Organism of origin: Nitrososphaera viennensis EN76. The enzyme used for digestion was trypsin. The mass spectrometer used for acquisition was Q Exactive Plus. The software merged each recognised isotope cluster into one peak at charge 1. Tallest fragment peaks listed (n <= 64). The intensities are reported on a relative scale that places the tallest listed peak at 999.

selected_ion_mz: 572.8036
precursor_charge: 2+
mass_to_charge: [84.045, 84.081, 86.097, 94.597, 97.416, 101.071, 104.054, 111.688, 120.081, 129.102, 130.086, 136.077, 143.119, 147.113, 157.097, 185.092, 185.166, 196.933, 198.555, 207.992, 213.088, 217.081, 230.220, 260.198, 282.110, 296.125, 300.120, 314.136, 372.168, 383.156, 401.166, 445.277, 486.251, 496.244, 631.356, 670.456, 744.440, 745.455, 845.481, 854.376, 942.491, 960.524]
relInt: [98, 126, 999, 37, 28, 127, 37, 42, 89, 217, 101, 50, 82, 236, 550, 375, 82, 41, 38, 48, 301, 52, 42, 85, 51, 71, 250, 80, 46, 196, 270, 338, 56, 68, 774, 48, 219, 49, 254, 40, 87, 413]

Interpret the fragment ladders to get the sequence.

Since the precursor at m/z 572.8036 has charge 2+, its neutral mass is 1143.593 Da.

y-ion series, C-terminus onward, starting at 19.018 (water plus a proton):
y1 147.113: +128.095 = K
y2 260.198: +113.085 = L/I
y4 445.277: +185.079 = a gap, perhaps A + N, or G + Q
y5 631.356: +186.079 = W
y6 744.440: +113.084 = L/I
y7 845.481: +101.041 = T
y8 960.524: +115.043 = D
Intact peptide (MH+) less the final y ion: 184.08 = a gap, perhaps P + S

b series, N-terminal end first, starting from the mass of a proton (1.007):
b2 185.092: +184.085 = a gap, perhaps P + S
b3 300.120: +115.028 = D
b4 401.166: +101.046 = T

These singly charged ions give only part of the sequence: <gap 184.085>DTLW<gap 185.079>LK. Mass does not tell L from I, so L stands for either.

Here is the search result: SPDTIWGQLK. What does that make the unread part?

184.085 Da is SP, whose residues add up to 184.085.
185.079 Da is GQ, whose residues add up to 185.080.
Its calculated mass is 1143.592 Da, and the precursor gives 1143.593.

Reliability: very high, 99%
Peak annotations: 84.045 -> immonium Q-NH3; 84.081 -> immonium K-NH3; 86.097 -> immonium L/I; 101.071 -> immonium Q; 129.102 -> y1-H2O; 130.086 -> y1-NH3; 147.113 -> y1; 157.097 -> a2; 185.092 -> b2; 213.088 -> int. PD; 217.081 -> int. DT; 260.198 -> y2; 282.110 -> b3-H2O; 296.125 -> int. PDT-H2O; 300.120 -> b3; 314.136 -> int. PDT; 372.168 -> int. WGQ; 383.156 -> b4-H2O; 401.166 -> b4; 445.277 -> y4; 496.244 -> b5-H2O; 631.356 -> y5; 744.440 -> y6; 845.481 -> y7; 960.524 -> y8